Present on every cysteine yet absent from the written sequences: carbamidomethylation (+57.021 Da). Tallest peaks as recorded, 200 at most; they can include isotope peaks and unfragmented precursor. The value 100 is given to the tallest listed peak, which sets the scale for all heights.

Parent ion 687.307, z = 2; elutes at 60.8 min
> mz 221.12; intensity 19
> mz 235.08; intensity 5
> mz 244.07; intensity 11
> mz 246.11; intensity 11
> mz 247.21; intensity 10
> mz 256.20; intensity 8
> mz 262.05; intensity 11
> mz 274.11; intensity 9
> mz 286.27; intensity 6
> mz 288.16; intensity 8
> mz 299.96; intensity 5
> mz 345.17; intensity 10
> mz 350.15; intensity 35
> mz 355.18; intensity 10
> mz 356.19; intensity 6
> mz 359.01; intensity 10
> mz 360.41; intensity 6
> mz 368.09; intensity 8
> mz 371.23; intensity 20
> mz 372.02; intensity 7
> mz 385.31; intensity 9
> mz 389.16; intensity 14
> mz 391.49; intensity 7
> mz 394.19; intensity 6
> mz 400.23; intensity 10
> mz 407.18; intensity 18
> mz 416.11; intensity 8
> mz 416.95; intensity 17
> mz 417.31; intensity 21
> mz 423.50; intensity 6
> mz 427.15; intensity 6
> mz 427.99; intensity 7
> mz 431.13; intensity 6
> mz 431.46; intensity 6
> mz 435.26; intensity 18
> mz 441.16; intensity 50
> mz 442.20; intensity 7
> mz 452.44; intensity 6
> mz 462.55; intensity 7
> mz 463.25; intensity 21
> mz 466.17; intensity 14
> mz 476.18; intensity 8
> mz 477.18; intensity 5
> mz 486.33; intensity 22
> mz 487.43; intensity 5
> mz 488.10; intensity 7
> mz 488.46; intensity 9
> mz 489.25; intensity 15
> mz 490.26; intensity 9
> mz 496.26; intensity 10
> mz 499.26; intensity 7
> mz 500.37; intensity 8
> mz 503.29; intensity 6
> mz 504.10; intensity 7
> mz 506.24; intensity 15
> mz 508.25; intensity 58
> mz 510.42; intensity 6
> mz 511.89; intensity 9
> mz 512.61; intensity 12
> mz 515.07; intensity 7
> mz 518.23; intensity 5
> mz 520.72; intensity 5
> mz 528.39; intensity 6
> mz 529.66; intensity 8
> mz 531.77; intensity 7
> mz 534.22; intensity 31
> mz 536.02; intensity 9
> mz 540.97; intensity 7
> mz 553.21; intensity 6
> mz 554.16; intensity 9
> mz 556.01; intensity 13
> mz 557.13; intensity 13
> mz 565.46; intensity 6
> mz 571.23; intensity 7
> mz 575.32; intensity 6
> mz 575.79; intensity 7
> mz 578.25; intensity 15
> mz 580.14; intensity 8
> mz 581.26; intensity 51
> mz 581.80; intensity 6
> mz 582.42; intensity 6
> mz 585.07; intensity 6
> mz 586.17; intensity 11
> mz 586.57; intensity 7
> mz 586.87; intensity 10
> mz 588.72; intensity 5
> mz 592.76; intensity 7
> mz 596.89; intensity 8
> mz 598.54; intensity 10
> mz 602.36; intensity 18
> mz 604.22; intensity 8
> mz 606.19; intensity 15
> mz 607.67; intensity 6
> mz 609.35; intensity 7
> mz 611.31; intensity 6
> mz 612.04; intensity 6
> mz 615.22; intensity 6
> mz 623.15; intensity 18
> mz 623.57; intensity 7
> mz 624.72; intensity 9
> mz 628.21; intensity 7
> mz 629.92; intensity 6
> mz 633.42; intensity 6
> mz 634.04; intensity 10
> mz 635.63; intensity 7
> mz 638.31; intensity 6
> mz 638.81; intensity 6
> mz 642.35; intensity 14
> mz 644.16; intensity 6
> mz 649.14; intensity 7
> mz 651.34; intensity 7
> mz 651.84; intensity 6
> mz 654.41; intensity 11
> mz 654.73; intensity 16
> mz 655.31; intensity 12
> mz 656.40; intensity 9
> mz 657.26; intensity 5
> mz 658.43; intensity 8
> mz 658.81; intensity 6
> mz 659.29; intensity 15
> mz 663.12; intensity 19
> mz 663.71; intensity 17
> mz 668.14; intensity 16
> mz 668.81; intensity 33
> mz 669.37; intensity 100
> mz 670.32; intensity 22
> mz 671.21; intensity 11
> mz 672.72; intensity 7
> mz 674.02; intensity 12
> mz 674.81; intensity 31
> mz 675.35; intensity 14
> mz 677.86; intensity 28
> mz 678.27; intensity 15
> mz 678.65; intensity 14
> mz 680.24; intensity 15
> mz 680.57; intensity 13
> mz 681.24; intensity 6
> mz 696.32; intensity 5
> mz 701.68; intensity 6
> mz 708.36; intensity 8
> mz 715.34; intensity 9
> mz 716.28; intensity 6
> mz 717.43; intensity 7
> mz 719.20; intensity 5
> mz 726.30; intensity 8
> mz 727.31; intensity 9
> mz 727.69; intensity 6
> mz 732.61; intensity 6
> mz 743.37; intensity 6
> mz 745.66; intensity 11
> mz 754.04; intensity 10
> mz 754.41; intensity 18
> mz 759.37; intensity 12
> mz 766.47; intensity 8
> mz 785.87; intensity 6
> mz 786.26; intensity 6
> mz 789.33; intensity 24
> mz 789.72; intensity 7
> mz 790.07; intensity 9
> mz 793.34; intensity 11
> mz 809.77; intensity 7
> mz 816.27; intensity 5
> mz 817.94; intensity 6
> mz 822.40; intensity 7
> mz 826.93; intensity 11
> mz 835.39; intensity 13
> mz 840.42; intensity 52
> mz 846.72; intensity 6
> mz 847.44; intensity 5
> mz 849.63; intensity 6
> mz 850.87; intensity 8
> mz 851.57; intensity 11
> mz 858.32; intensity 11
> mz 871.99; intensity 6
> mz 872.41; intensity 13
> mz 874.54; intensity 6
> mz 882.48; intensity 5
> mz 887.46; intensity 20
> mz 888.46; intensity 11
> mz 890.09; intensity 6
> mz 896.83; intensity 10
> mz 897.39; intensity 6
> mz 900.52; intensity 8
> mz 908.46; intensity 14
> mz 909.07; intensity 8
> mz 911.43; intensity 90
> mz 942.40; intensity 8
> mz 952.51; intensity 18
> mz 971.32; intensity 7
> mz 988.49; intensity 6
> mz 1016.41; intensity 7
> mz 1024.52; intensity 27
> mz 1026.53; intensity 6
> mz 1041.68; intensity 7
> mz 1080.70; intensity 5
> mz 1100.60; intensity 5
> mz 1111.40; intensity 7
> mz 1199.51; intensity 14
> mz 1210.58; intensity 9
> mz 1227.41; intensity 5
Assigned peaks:
- b2, 221.12
- b3, 350.15
- a4, 435.26
- b4, 463.25
- y3, 466.17
- b5, 534.22
- y4, 581.26
- precursor-H2O^2, 678.27
- b7, 793.34
- y6-H2O, 822.40
- y6, 840.42
- b8, 908.46
- y7, 911.43
- y8, 1024.52
- b10, 1199.51
- y10, 1210.58
Proposed peptide: YGEIACVDYQR
Conf.: very high
Formula: C59H88N16O20S
Monoisotopic mass: 1372.6082 Da
Bonds covered: 8 of 10
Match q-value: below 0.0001
Organism: Prymnesium parvum
Residues the ladder does not order: C6-V7, Y9-Q10

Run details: Organism: Prymnesium parvum. The digestion used trypsin. Instrument used: Orbitrap Fusion. Fragmentation used: CID. Fragment tolerance: 0.5 m/z.